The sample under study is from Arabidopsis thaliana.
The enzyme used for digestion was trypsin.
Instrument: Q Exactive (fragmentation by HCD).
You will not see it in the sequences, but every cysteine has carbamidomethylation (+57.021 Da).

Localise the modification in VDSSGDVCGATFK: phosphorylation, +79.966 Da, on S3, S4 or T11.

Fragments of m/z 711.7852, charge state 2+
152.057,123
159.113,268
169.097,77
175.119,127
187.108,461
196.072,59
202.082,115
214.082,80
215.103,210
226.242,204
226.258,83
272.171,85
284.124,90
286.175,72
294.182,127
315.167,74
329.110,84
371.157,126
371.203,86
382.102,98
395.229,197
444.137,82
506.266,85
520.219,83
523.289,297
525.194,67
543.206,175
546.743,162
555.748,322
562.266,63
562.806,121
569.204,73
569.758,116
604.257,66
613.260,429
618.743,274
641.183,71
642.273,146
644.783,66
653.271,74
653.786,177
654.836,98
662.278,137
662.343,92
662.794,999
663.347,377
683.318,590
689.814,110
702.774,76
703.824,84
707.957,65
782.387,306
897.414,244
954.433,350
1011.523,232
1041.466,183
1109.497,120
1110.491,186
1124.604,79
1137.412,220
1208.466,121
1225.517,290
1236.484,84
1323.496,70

The modification is assigned to S3: VDS[Phospho]SGDVCGATFK. Localization to S3 is in line with b3+ at 382.102 and y10+ at 1041.466; localization to S4 is not. For y6+ at 683.318, y7+ at 782.387 and y9+ at 954.433, S3 gives a match and placement on T11 gives none.

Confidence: firm
Explained peaks:
a2+: 187.108
b2+: 215.103
b3-H3PO4+: 284.124
y2+: 294.182
b4-H3PO4+: 371.157
b3+: 382.102
y3+: 395.229
y5-NH3+: 506.266
y5+: 523.289
b6-H3PO4+: 543.206
y11-H3PO4++: 555.748
y12-H3PO4++: 613.260
b6+: 641.183
b7-H3PO4+: 642.273
parent-H3PO4++: 662.794
y6+: 683.318
parent-H2O++: 702.774
y7+: 782.387
y8+: 897.414
y9+: 954.433
y10+: 1041.466
y11-H3PO4+: 1110.491
y11+: 1208.466
y12-H3PO4+: 1225.517
y12+: 1323.496